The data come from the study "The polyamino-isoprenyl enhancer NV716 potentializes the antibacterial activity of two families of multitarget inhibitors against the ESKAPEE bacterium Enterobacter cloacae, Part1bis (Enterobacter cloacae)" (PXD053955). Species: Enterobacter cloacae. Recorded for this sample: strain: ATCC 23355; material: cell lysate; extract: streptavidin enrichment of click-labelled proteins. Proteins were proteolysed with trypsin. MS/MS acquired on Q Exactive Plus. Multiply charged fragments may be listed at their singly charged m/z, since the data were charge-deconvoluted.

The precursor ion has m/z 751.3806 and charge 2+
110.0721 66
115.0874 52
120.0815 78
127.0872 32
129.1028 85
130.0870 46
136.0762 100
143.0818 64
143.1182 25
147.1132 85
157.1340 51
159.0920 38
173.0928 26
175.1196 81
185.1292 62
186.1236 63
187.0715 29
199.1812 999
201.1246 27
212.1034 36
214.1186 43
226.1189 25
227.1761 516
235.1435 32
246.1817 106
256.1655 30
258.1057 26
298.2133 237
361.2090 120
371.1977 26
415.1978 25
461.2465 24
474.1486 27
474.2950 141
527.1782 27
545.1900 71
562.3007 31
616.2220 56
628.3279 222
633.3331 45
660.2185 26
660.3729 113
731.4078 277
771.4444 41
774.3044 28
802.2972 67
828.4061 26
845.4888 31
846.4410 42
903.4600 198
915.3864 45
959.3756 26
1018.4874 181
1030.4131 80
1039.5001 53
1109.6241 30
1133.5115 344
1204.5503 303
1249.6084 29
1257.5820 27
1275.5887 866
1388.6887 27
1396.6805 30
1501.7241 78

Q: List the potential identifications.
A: IIAADN[Deamidated]GDAWLDVK
Reliability: 0.99

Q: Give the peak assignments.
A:
- 199.1812: a2+
- 1275.5887: y12+
- 227.1761: b2+
- 1133.5115: y10+
- 1204.5503: y11+
- 731.4078: y6+
- 298.2133: b3+
- 903.4600: y8+
- 1018.4874: y9+
- 474.2950: y4+
- 361.2090: y3+
- 660.3729: y5+
- 246.1817: y2+
- 129.1028: y1-H2O+
- 147.1132: y1+
- 143.0818: internal AA
- 185.1292: internal IA
- 115.0874: internal AA-CO
- 157.1340: internal IA-CO
- 130.0870: y1-NH3+
- 846.4410: y7+
- 159.0920: imm W
- 256.1655: internal IAA
- 187.0715: internal AD
- 1257.5820: y12-H2O+
- 415.1978: internal WLD

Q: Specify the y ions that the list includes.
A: y1, y2, y3, y4, y5, y6, y7, y8, y9, y10, y11 and y12.

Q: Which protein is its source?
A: Chaperone protein DnaK (dnaK, A0A156Q0I9), residues 93 to 106; it is shared, with other genes numbering 1.

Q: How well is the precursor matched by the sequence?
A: We calculate m/z 751.3803, so the error is +0.4 ppm.